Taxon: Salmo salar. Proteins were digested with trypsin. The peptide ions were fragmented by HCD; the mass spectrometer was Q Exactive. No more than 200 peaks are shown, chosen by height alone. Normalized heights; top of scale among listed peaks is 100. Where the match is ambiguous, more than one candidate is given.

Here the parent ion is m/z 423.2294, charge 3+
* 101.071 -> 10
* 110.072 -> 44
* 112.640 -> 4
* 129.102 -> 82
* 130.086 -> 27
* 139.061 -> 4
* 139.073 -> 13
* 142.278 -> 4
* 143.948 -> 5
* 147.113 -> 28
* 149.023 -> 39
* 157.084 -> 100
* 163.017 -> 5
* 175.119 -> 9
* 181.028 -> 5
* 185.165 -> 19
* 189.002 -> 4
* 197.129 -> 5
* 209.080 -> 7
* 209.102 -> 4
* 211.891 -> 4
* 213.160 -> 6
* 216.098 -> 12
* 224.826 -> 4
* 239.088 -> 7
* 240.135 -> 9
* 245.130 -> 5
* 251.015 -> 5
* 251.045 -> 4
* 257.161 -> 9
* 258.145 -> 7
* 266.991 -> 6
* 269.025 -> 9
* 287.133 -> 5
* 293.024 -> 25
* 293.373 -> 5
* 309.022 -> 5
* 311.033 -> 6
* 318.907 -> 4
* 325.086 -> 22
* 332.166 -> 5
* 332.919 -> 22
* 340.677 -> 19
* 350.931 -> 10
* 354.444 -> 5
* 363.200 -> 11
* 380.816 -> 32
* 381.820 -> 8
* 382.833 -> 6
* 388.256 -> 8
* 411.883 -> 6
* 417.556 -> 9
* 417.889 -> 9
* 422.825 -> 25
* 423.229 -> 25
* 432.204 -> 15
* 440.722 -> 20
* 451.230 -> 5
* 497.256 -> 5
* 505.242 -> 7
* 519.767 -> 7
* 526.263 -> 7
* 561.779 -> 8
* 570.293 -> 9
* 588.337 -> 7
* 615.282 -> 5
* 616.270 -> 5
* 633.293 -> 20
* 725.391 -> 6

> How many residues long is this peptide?
A total of 11 residues.

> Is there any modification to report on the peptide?
No reportable modification.

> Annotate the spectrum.
147.113 is y1, 388.256 is y3, 588.337 is y5, 725.391 is y6, 363.200 is y6^2+, 519.767 is y9^2+, 570.293 is y10^2+, 340.677 is b6^2+, 440.722 is b8^2+, 497.256 is b9^2+, 129.102 is y1-18, 130.086 is y1-17, 257.161 is y2-18, 258.145 is y2-17, 561.779 is y10-17^2+, 526.263 is b5-17, 332.166 is b6-17^2+, 432.204 is b8-17^2+, 417.556 is p-17^3+, 423.229 is p^3+, 287.133 is int TNA, 451.230 is int HAEL, 101.071 is imm. Q, 110.072 is imm. H, 417.889 is p-17^3+ iso1

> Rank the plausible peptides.
KTNAQHAELQK
Match confidence: near certain